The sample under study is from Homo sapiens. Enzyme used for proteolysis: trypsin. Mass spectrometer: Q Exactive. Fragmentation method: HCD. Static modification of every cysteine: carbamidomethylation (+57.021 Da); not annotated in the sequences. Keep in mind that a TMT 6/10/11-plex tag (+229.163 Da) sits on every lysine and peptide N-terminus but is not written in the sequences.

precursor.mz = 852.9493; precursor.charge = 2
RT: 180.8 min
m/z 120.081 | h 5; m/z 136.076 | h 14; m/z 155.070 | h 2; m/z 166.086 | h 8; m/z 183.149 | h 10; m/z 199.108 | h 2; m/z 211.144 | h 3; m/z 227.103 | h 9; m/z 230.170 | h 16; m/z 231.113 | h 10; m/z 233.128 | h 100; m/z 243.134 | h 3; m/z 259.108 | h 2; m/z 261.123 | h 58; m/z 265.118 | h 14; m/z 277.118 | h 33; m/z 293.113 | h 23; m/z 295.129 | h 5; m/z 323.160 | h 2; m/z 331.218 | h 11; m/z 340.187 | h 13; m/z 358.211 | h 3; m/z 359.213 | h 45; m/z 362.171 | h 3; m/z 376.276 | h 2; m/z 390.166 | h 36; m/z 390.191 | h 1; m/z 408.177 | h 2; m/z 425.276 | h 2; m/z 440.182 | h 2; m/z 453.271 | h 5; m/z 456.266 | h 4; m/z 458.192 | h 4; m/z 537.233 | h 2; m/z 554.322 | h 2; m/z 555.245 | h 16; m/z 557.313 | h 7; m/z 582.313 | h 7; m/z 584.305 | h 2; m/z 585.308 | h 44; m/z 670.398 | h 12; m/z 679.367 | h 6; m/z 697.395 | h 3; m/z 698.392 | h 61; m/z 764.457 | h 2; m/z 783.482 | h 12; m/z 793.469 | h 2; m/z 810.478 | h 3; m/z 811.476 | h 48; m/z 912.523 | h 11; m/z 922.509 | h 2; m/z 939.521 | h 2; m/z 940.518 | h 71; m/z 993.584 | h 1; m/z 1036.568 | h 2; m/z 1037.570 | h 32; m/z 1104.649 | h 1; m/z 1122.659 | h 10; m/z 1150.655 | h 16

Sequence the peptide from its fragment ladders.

For the precursor at m/z 852.9493 in charge state 2+, the neutral mass is 1703.884 Da.

Reading from the C-terminal end, the y series starts at water plus a proton (19.018):
y1 166.086: +147.068 = F
y2 295.129: +129.043 = E
y3 458.192: +163.063 = Y
y4 555.245: +97.053 = P
The last y ion falls 1149.65 short of MH+, which corresponds to residues left unassigned

In the b series, reading runs from the N-terminus and begins at a proton (1.007):
b1 359.213: +358.206 = E with the terminal +229.16
b2 456.266: +97.053 = P
b3 585.308: +129.042 = E
b4 698.392: +113.084 = L/I
b5 811.476: +113.084 = L/I
b6 940.518: +129.042 = E
b7 1037.570: +97.052 = P
b8 1150.655: +113.085 = L/I

The peptide that matches is EPELLEPIPYEF, with a calculated mass of 1703.886 Da. These steps cannot tell L from I.

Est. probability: 99%
Annotation: 120.081 [immonium F], 136.076 [immonium Y], 166.086 [y1], 183.149 [int PI-CO], 199.108 [int PE-CO], 211.144 [int PI], 227.103 [int PE], 230.170 [cleaved tag], 233.128 [int PY-CO], 243.134 [int EL], 261.123 [int PY], 265.118 [int YE-CO], 277.118 [y2-H2O], 293.113 [int YE], 295.129 [y2], 331.218 [a1], 340.187 [int PEL], 359.213 [b1], 390.166 [int PYE], 440.182 [y3-H2O], 453.271 [int PELL], 456.266 [b2], 458.192 [y3], 537.233 [y4-H2O], 555.245 [y4], 557.313 [a3], 582.313 [int PELLE], 585.308 [b3], 670.398 [a4], 679.367 [int PELLEP], 698.392 [b4], 783.482 [a5], 793.469 [b5-H2O], 811.476 [b5], 912.523 [a6], 922.509 [b6-H2O], 940.518 [b6], 1037.570 [b7], 1122.659 [a8], 1150.655 [b8]